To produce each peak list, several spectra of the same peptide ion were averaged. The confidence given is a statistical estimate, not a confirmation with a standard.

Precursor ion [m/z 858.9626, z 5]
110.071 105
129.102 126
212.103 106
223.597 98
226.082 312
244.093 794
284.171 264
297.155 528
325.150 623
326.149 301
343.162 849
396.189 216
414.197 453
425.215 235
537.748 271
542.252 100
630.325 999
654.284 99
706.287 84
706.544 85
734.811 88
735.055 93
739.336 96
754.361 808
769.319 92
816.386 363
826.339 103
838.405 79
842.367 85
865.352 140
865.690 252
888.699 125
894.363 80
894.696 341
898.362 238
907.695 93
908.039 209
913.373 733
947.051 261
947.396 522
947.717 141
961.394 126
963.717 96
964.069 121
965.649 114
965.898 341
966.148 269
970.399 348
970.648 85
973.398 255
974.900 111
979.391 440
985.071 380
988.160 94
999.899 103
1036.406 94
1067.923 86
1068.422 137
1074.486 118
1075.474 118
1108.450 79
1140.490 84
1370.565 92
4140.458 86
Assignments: [(110.071, "imm H"), (129.102, "y1-H2O"), (212.103, "PN internal"), (226.082, "b2-H2O"), (244.093, "b2"), (284.171, "y2"), (325.150, "b3-H2O"), (326.149, "PNN internal"), (343.162, "b3"), (396.189, "b4-H2O"), (414.197, "b4"), (425.215, "PNNV internal"), (537.748, "y9++"), (542.252, "y4"), (654.284, "PNNVDN internal"), (739.336, "b7"), (826.339, "y14++"), (838.405, "b8"), (865.352, "y24+++"), (865.690, "y24+++ iso1"), (894.363, "y25+++"), (898.362, "y16++"), (913.373, "y26+++"), (947.051, "y27+++"), (947.396, "y27+++ iso1"), (947.717, "y27+++ iso2"), (985.071, "y28+++"), (1067.923, "y19++"), (1068.422, "y19++ iso1"), (1074.486, "y9"), (1075.474, "y9 iso1")]
Peptide candidates: {"ENVAPNNVDNN[Deamidated]GVNTGSGGTMLHSDGSSM[Oxidation]NNDGMTKDEEHK": "60%", "ENVAPNNVDN[Deamidated]NGVNTGSGGTMLHSDGSSM[Oxidation]NNDGMTKDEEHK": "15%", "ENVAPNNVDNNGVN[Deamidated]TGSGGTMLHSDGSSM[Oxidation]NNDGMTKDEEHK": "10%"}
Positional isomers that this scan does not fully resolve.

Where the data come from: The sample was obtained from Escherichia coli. Fragmentation | HCD.